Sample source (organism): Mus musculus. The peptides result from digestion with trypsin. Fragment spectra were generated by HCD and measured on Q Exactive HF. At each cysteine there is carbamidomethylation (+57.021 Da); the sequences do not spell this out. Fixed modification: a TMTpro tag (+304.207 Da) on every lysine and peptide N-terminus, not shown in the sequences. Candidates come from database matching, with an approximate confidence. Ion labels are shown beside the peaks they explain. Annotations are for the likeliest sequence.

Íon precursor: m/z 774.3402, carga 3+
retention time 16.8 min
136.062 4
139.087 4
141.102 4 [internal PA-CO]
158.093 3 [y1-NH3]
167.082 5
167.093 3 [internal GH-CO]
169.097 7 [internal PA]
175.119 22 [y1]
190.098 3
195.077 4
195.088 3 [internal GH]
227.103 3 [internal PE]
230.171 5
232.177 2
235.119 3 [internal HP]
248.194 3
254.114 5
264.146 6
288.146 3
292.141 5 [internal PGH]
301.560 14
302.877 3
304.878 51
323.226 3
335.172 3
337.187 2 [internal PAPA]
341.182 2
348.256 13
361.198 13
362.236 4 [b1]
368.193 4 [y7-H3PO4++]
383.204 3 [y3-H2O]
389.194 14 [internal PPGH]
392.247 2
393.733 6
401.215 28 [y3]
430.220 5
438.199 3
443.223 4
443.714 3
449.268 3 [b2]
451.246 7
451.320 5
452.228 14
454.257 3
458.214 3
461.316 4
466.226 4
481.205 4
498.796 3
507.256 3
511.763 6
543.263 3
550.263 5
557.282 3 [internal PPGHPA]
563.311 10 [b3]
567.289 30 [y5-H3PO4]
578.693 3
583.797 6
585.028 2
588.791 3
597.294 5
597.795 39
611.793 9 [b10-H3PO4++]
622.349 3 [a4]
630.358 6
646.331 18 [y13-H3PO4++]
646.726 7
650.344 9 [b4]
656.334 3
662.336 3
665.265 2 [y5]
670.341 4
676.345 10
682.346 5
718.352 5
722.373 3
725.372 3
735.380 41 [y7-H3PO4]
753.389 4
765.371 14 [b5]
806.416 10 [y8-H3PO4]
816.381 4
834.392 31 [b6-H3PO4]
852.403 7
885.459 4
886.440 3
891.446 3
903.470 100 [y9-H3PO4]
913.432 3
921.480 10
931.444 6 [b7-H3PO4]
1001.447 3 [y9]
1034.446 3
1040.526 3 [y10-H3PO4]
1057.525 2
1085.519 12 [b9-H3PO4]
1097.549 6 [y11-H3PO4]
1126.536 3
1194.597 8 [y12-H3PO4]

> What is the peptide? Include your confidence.
* GSNSDS(+79.97)PPGHPAPAPS(+79.97)PER 0.99

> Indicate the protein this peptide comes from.
Ankyrin repeat domain-containing protein 63 (Ankrd63, A2ARS0), residues 188 to 206.